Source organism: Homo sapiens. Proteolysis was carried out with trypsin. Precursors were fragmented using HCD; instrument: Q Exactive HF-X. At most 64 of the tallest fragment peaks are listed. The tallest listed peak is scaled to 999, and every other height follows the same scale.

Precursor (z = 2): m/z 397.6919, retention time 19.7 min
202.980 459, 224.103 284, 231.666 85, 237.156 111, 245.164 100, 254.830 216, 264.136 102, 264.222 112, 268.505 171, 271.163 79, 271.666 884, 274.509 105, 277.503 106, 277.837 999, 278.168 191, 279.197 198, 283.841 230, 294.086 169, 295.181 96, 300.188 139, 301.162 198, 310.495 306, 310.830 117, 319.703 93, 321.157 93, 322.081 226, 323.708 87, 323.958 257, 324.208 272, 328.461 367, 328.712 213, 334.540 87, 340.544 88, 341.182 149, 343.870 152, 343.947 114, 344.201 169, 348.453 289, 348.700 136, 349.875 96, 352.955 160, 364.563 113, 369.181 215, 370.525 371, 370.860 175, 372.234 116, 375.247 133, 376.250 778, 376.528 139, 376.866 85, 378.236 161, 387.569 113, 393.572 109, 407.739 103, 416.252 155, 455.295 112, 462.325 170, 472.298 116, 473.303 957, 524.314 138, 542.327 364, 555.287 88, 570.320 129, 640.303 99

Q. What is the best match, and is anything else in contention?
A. GPS[Phospho]PPGAK[Label:2H(4)] - 0.99

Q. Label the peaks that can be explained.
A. 473.303: y5+; 271.666: y6-H3PO4++; 376.250: y4+; 542.327: y6-H3PO4+; 224.103: b3-H3PO4+; 322.081: b3+; 369.181: y7++; 279.197: y3+; 294.086: a3+; 348.700: p-H3PO4++; 237.156: y5++; 640.303: y6+; 321.157: b4-H3PO4+

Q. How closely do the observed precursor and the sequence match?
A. Calculated m/z: 397.6909; error: +2.4 ppm.

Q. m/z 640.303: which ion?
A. m/z 640.303 corresponds to y6+, i.e. the last 6 residues (SPPGAK), charge 1+.

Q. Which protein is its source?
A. ATPase WRNIP1 (WRNIP1, Q96S55), residues 63 to 70.

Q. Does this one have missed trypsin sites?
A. No.